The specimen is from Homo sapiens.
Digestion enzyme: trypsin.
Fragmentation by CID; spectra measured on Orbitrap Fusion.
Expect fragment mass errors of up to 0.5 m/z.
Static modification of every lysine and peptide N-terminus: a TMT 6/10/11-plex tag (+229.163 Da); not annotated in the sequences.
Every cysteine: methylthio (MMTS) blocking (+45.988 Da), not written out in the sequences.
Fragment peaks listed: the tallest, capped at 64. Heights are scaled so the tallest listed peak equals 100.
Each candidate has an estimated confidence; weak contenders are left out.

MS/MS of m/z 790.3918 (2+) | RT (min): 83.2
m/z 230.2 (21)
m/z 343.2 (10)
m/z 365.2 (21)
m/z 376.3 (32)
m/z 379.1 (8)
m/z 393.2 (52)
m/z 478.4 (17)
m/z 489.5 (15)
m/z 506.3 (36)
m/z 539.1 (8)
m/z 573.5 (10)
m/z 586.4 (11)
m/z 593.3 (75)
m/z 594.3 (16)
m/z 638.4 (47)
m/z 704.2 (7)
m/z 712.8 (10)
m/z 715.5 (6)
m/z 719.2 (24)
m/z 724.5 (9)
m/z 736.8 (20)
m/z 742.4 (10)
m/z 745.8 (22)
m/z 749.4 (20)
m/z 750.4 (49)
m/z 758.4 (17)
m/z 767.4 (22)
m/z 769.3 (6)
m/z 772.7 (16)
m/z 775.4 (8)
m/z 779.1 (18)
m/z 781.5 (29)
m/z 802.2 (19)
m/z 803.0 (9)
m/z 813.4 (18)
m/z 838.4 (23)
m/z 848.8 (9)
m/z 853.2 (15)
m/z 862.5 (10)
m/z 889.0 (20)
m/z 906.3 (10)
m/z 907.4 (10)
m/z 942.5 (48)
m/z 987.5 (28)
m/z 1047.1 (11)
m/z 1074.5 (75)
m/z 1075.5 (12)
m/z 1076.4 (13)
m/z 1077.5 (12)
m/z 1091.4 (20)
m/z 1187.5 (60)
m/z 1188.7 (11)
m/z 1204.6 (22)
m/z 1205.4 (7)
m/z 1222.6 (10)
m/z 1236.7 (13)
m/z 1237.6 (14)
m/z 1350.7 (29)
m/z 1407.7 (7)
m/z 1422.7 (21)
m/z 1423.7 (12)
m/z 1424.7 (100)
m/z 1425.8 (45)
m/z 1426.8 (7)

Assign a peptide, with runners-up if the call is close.
  YISCAECLK | high, 99%

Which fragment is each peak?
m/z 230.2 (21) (n/a)
m/z 343.2 (10) (n/a)
m/z 365.2 (21) (a1)
m/z 376.3 (32) (y1)
m/z 379.1 (8) (n/a)
m/z 393.2 (52) (b1)
m/z 478.4 (17) (a2)
m/z 489.5 (15) (y2)
m/z 506.3 (36) (b2)
m/z 539.1 (8) (n/a)
m/z 573.5 (10) (n/a)
m/z 586.4 (11) (n/a)
m/z 593.3 (75) (b3)
m/z 594.3 (16) (b3 M+1)
m/z 638.4 (47) (y3)
m/z 704.2 (7) (n/a)
m/z 712.8 (10) (n/a)
m/z 715.5 (6) (n/a)
m/z 719.2 (24) (n/a)
m/z 724.5 (9) (n/a)
m/z 736.8 (20) (n/a)
m/z 742.4 (10) (b4)
m/z 745.8 (22) (n/a)
m/z 749.4 (20) (n/a)
m/z 750.4 (49) (y4-NH3)
m/z 758.4 (17) (n/a)
m/z 767.4 (22) (y4)
m/z 769.3 (6) (n/a)
m/z 772.7 (16) (n/a)
m/z 775.4 (8) (n/a)
m/z 779.1 (18) (n/a)
m/z 781.5 (29) (prec-H2O(2+))
m/z 802.2 (19) (n/a)
m/z 803.0 (9) (n/a)
m/z 813.4 (18) (b5)
m/z 838.4 (23) (y5)
m/z 848.8 (9) (n/a)
m/z 853.2 (15) (n/a)
m/z 862.5 (10) (n/a)
m/z 889.0 (20) (n/a)
m/z 906.3 (10) (n/a)
m/z 907.4 (10) (n/a)
m/z 942.5 (48) (b6)
m/z 987.5 (28) (y6)
m/z 1047.1 (11) (n/a)
m/z 1074.5 (75) (y7)
m/z 1075.5 (12) (y7 M+1)
m/z 1076.4 (13) (n/a)
m/z 1077.5 (12) (n/a)
m/z 1091.4 (20) (b7)
m/z 1187.5 (60) (y8)
m/z 1188.7 (11) (y8 M+1)
m/z 1204.6 (22) (b8)
m/z 1205.4 (7) (b8 M+1)
m/z 1222.6 (10) (n/a)
m/z 1236.7 (13) (n/a)
m/z 1237.6 (14) (n/a)
m/z 1350.7 (29) (n/a)
m/z 1407.7 (7) (n/a)
m/z 1422.7 (21) (n/a)
m/z 1423.7 (12) (n/a)
m/z 1424.7 (100) (n/a)
m/z 1425.8 (45) (n/a)
m/z 1426.8 (7) (n/a)